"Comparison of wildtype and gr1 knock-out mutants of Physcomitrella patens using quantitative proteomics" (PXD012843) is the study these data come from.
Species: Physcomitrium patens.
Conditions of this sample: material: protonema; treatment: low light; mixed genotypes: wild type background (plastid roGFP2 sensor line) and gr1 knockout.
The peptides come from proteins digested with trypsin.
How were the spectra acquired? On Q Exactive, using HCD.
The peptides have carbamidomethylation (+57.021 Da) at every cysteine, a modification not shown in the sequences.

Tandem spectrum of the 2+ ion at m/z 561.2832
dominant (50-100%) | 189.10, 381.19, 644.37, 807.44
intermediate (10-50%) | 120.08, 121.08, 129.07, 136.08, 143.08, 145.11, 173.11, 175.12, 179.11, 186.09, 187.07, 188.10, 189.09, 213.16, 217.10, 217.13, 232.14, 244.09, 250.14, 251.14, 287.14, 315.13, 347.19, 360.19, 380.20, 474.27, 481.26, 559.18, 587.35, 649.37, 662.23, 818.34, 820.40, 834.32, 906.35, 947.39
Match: AGGEYGILEGR
How sure: 0.99
Alternative assignments: nothing close
Modifications: none | Chemical formula: C48H76N14O17 | Calculated monoisotopic mass: 1120.5513 Da | Mass error: +0.5 ppm | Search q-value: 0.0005 | Cleavage: one end was not made by the enzyme | Stretches of unproven order: A1-G2, L8-E9
Peak identities: 129.07 [b2] | 136.08 [immonium Y] | 175.12 [y1] | 186.09 [b3] | 232.14 [y2] | 244.09 [int(GGE)] | 287.14 [a4] | 315.13 [b4] | 474.27 [y4] | 587.35 [y5] | 644.37 [y6] | 807.44 [y7]